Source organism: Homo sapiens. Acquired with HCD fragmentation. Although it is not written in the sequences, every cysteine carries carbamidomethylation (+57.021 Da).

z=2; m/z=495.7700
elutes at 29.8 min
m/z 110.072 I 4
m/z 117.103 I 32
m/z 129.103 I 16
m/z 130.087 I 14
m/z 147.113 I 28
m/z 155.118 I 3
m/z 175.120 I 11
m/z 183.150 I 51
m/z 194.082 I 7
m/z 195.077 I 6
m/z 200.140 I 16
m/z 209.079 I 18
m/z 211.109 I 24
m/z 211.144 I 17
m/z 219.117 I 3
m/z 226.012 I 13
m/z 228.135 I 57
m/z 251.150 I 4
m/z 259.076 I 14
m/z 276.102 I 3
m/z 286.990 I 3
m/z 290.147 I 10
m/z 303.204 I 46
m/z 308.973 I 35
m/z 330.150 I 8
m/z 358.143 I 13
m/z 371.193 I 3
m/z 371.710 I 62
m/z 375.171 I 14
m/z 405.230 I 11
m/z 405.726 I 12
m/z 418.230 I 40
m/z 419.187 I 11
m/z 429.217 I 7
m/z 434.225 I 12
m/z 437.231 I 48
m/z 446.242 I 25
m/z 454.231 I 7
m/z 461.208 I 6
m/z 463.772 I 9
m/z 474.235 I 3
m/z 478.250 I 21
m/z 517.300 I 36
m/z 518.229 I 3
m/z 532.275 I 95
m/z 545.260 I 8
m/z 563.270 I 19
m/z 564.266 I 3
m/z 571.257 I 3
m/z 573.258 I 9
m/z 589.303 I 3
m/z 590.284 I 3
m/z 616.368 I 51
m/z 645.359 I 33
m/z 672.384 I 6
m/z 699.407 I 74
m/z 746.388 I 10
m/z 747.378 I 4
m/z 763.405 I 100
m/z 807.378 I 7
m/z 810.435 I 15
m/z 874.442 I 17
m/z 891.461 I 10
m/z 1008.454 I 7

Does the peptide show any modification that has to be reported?
Yes. On the peptide: oxidation on M3.

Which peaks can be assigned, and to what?
763.405: y7, 699.407: y7-CH4SO, 228.135: b2, 616.368: y6, 437.231: y8-H2O^2, 303.204: y3, 418.230: y4, 517.300: y5, 147.113: y1, 446.242: a4, 211.109: b2-NH3, 874.442: y8-NH3, 129.103: y1-H2O, 200.140: a2, 375.171: b3, 130.087: y1-NH3, 358.143: b3-NH3, 891.461: y8, 463.772: prec-CH4SO^2, 461.208: internal-M[Oxidation]VVD, 474.235: b4, 371.193: internal-VVDG, 276.102: internal-QM[Oxidation]

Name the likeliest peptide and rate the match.
VQM[Oxidation]VVDGVK 0.99

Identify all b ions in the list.
b2, b3 and b4.

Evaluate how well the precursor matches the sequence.
Using the theoretical m/z of 495.7681, one obtains an error of +3.9 ppm.

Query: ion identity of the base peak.
The signal at m/z 763.405 corresponds to y7, namely the last 7 residues (MVVDGVK), charge 1+.